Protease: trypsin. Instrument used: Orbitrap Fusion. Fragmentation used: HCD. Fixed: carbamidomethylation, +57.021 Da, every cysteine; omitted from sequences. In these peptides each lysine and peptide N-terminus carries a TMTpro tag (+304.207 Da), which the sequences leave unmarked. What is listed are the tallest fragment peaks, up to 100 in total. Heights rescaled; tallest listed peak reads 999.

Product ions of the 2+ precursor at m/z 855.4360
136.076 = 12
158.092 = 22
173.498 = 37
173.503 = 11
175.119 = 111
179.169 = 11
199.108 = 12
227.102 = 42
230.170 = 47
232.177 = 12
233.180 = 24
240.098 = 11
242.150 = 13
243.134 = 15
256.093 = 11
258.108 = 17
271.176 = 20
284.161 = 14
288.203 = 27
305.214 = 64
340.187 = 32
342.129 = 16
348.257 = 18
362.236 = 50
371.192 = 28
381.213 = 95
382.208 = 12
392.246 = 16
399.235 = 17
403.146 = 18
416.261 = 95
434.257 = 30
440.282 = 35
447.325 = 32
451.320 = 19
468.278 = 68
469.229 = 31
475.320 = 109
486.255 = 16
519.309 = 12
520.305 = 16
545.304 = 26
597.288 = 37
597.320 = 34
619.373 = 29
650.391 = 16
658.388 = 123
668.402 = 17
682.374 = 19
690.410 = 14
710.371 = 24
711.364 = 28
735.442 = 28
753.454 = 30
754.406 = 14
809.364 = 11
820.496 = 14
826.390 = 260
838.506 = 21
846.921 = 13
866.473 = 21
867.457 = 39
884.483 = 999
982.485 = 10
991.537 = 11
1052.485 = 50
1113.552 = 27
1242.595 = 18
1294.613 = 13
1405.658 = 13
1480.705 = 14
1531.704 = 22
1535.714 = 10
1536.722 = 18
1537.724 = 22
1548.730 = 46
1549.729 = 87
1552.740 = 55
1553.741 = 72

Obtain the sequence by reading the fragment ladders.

The precursor is at m/z 855.4360, its charge is 2+, and its neutral mass is 1708.857 Da.

y ladder as read from the C-terminus, with water plus a proton (19.018) as the base:
y1 175.119: +156.101 = R
y2 288.203: +113.084 = L/I
y3 416.261: +128.058 = Q
y4 545.304: +129.043 = E
y5 658.388: +113.084 = L/I
y7 884.483: +226.095 = a gap, perhaps E + P
y9 1113.552: +229.069 = a gap, perhaps D + N
y10 1242.595: +129.043 = E
From the last y ion to the whole peptide (MH+): 467.27 = Y with the terminal +304.21

b series, N-terminal end first, starting from the mass of a proton (1.007):
b1 468.278: +467.271 = Y with the terminal +304.21
b2 597.320: +129.042 = E
b3 711.364: +114.044 = N
b4 826.390: +115.026 = D
b6 1052.485: +226.095 = a gap, perhaps E + P
b8 1294.613: +242.128 = a gap, perhaps E + L/I
Subtracting water and the last b ion from MH+: 397.24 = a stretch that the mass alone does not identify

That gives YEND(226.095 Da)LEQLR; these steps do not settle the rest. L is written for L/I.

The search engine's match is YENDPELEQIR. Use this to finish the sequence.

- PE: calculated 226.095, observed 226.095
The peptide's calculated mass is 1708.859 Da.

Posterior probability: 99%
Marked peaks: 884.483 = y7; 826.390 = b4; 658.388 = y5; 175.119 = y1; 416.261 = y3; 468.278 = b1; 305.214 = whole tag; 1052.485 = b6; 227.102 = internal-PE; 867.457 = y7-17; 597.288 = internal-PELEQ; 440.282 = a1; 597.320 = b2; 340.187 = internal-PEL; 469.229 = internal-PELE; 371.192 = internal-LEQ; 711.364 = b3; 1113.552 = y9; 288.203 = y2; 545.304 = y4; 710.371 = internal-PELEQI; 158.092 = y1-17; 866.473 = y7-18; 271.176 = y2-17; 1242.595 = y10; 258.108 = internal-EQ; 399.235 = y3-17; 342.129 = internal-DPE; 243.134 = internal-EL; 846.921 = prec-17^2; 242.150 = internal-QI; 1294.613 = b8; 199.108 = internal-PE-28; 136.076 = Y immonium; 240.098 = internal-EQ-18; 809.364 = b4-17; 982.485 = y8-17